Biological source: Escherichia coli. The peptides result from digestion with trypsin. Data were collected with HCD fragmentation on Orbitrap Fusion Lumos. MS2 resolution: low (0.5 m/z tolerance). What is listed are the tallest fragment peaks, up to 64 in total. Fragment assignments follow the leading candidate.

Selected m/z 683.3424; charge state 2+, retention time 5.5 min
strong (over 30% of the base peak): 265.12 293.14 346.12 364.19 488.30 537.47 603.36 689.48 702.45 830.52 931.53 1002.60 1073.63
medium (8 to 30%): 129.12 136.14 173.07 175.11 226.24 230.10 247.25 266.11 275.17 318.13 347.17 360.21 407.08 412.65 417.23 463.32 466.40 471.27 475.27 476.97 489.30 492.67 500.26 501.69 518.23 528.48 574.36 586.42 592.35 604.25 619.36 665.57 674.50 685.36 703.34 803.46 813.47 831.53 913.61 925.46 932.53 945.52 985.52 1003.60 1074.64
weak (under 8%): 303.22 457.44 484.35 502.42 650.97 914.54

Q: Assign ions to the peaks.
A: y2 +RK at 303.22 | y4 +GQ at 488.30 | y5 +D at 603.36 | y6 +V at 702.45 | y7 +Q at 830.52 | y8 +T at 931.53 | y8²⁺ at 466.40 | y9 +A at 1002.60 | y10 +A at 1073.63 | y10²⁺ at 537.47 | b2 +EY at 293.14 | b3 +A at 364.19 | y1-H2O at 129.12 | y4-NH3 at 471.27 | y6-NH3 at 685.36 | y7-NH3 at 813.47 | y8-H2O²⁺ at 457.44 | y9-NH3 at 985.52 | b2-H2O at 275.17 | b3-H2O at 346.12 | b4-H2O at 417.23 | b5-H2O at 518.23 | a2 at 265.12 | precursor-H2O²⁺ at 674.50 | Y immonium at 136.14 | y4 13C at 489.30 | y5 13C at 604.25 | y6 13C at 703.34 | y7 13C at 831.53 | y8 13C at 932.53 | y9 13C at 1003.60 | y10 13C at 1074.64

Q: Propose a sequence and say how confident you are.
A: EYAATQVDGQRK [almost certain]

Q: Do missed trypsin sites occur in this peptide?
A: The enzyme failed to cut after R11, giving a count of 1.

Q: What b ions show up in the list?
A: b2 and b3.

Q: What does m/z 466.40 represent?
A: m/z 466.40 = y8²⁺; the last 8 residues (TQVDGQRK), charge 2+.

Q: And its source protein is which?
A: Isoleucine--tRNA ligase (ileS, Q8XA49), residues 128 to 139.